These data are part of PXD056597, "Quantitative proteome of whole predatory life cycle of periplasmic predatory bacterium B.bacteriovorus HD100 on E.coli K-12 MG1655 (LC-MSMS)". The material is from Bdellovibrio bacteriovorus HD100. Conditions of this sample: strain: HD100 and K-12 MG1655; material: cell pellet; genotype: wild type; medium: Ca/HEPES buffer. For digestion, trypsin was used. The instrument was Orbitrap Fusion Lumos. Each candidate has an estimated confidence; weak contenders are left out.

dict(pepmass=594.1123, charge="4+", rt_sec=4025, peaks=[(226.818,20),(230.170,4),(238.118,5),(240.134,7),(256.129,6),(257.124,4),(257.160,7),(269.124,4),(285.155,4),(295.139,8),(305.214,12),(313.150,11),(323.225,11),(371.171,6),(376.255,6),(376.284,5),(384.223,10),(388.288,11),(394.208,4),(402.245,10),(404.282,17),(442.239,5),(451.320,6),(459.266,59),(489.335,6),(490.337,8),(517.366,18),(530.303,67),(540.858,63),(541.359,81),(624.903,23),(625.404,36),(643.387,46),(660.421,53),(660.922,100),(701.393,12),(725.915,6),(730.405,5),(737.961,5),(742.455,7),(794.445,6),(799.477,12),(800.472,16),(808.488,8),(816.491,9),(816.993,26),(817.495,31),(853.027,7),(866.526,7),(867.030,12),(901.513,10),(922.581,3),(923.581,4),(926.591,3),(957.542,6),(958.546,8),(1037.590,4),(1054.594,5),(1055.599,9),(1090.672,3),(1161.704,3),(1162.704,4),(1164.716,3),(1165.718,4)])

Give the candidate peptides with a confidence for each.
[+304.2071]-VIMK[+304.2071]PAAPGTGVIAGGAVR - 99%

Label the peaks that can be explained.
PGT-H2O internal at 238.118, PAA internal at 240.134, PGT internal at 256.129, AGGA internal at 257.124, y2-NH3 at 257.160, GGAV internal at 285.155, whole tag at 305.214, PGTG internal at 313.150, a1 at 376.284, PAAPG internal at 394.208, y4 at 402.245, b1 at 404.282, y5-NH3 at 442.239, y5 at 459.266, b2 at 517.366, y6 at 530.303, b4 2+ at 540.858, b4 2+ M+1 at 541.359, b6 2+ at 624.903, y7 at 643.387, b7 2+ at 660.421, y8 at 742.455, y9 at 799.477, b11 2+ at 816.491, y11 at 957.542, y12 at 1054.594

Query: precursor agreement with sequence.
Compared with the calculated m/z (594.1129), the error amounts to -0.9 ppm.

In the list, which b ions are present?
b1, b2, b4, b6, b7 and b11.